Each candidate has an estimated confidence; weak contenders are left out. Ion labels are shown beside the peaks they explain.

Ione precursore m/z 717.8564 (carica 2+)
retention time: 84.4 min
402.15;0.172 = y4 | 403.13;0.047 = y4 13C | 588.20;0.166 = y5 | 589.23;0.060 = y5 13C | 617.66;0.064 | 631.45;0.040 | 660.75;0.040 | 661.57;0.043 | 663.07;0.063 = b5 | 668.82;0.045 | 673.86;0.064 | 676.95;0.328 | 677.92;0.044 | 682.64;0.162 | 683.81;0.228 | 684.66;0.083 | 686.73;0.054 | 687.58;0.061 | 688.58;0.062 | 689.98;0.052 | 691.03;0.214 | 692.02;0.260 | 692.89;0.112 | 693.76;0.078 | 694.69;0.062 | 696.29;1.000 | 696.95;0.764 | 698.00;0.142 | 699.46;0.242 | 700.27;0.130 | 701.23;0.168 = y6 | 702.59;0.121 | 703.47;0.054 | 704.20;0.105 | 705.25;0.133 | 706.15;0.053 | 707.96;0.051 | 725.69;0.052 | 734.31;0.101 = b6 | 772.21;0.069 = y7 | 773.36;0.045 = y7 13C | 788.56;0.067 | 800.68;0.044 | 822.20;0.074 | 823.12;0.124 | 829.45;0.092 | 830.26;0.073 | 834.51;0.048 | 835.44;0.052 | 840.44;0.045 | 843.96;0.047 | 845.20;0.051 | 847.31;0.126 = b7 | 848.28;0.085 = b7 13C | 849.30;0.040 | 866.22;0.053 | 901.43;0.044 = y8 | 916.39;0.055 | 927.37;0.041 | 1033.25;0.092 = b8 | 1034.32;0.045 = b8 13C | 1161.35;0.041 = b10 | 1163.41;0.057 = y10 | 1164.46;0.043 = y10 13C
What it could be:
* (cam)-DVDFEAIWGAVR - 30%
Precursor neutral mass: 1433.698 Da

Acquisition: The sample was digested using trypsin. The fragmentation method was CID. MS2 resolution: low (0.5 m/z tolerance).